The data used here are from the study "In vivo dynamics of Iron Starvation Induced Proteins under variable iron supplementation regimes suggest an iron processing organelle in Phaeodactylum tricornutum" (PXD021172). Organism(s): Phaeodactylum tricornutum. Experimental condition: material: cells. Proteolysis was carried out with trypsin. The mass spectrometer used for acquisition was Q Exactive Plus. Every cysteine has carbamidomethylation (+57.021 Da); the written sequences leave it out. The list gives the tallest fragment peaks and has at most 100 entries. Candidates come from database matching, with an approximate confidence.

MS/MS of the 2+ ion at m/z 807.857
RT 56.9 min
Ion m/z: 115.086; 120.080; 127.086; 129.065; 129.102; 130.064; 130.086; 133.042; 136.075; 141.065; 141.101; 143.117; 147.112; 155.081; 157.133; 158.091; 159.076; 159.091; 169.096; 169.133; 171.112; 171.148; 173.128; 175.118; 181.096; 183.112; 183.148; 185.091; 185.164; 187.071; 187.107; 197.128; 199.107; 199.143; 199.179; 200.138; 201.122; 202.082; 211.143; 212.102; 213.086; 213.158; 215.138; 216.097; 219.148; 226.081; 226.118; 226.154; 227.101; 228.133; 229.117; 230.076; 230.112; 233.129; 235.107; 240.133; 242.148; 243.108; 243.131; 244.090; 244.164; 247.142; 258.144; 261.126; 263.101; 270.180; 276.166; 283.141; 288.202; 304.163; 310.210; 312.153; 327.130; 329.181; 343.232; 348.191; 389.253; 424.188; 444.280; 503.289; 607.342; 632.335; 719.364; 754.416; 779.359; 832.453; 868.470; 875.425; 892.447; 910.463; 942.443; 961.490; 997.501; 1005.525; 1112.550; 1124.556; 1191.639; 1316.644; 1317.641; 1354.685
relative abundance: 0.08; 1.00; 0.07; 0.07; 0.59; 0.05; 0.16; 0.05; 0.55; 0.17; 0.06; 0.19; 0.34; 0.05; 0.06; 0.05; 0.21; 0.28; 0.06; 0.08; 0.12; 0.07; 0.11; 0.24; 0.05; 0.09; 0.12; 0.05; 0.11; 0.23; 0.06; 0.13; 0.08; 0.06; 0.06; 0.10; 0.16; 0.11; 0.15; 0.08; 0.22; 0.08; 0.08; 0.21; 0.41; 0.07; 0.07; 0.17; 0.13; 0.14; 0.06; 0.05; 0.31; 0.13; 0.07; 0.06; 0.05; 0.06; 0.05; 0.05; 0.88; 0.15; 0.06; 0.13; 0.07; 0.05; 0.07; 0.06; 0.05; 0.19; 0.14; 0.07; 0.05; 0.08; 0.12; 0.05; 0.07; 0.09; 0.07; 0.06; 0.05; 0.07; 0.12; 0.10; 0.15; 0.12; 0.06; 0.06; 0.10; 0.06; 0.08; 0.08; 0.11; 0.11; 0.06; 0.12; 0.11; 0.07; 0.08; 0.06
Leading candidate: ADSNDDGWFYTVPK (secure)
Molecular formula: C73H99N17O25 | Matched intensity: 37% | Backbone bonds with an ion: 8 of 13 | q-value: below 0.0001 | Source protein: Methyltransferase type 11 domain-containing protein (PHATRDRAFT_14191, B7G4C3) | Position in protein: 25-38 | Taxon: Phaeodactylum tricornutum
Peaks accounted for:
Imm-F: 120.08
y1-H2O: 129.10
y1-NH3: 130.09
Imm-Y: 136.08
y1: 147.11
a2: 159.08
Imm-W: 159.09
b2: 187.07
y2-H2O: 226.15
y2: 244.16
y3: 343.23
y4: 444.28
y5: 607.34
y6: 754.42
y8: 997.50
Further peaks fit a co-eluting peptide: FVGLMFDEDNQYELSEERAK (3+), giving b2 247.14, b3 304.16, y4 503.29, y5 632.34, y6 719.36, y7 832.45, y8 961.49, y9 1124.56